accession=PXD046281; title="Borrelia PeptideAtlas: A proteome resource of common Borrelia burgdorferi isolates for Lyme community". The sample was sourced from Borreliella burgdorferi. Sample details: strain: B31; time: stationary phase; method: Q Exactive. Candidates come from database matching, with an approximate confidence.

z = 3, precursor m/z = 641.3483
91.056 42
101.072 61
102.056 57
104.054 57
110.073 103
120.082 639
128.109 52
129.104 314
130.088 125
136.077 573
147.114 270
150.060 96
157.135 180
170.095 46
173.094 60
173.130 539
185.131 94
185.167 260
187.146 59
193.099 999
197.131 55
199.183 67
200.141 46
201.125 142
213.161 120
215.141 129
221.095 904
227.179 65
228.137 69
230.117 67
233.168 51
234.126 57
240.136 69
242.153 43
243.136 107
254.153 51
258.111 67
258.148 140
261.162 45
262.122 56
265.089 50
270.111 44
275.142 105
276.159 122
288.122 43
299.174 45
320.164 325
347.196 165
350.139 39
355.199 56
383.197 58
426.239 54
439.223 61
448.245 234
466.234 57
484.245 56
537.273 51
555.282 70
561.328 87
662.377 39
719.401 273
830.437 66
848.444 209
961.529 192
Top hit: unassigned
Measured neutral mass: 1921.023 Da